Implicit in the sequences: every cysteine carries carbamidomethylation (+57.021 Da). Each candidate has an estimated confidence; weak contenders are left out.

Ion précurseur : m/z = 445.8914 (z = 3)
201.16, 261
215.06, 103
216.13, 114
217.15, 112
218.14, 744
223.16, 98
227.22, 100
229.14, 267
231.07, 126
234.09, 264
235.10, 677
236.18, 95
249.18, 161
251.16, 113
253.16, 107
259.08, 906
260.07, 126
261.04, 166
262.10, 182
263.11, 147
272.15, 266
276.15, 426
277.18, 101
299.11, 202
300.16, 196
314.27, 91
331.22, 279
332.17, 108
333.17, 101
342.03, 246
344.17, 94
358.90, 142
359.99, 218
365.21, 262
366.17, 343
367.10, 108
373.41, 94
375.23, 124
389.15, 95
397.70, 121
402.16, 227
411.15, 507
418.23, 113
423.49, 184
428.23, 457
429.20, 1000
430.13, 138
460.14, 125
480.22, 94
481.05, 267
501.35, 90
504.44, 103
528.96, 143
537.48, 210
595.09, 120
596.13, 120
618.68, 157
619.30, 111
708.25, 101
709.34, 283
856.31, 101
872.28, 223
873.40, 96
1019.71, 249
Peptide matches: {"VYLDHIDDFKA": "99%"}
PTMs: none | Molecular formula: C62H90N14O19 | Calculated mass: 1334.6507 Da | Error: +1.3 ppm | Explained intensity: 29% | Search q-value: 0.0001 | Protein match: Uncharacterized symporter YnaJ (ynaJ, P94488) | Organism: Bacillus subtilis | Precursor neutral mass: 1334.652 Da | Order not shown by the fragments: V1-Y2, K10-A11
Ions assigned: b7 2+ = 429.20, y2 = 218.14, a2 = 235.10, y8 2+ = 481.05, y3 = 365.21, y2-NH3 = 201.16, y9 2+ = 537.48, y7 2+ = 423.49, y5 = 595.09, y6 = 708.25, b7 = 856.31, y4 = 480.22

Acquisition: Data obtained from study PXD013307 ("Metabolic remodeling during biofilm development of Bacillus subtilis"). The sample was prepared from Bacillus subtilis subsp. subtilis NCIB 3610 = ATCC 6051 = DSM 10. Sample conditions: strain: NCIB 3610; material: pellicle biofilm cells; time: 32 h. Peptides were generated by digestion with trypsin. The peptide ions were fragmented by HCD. MS2 resolution: low (0.5 m/z tolerance).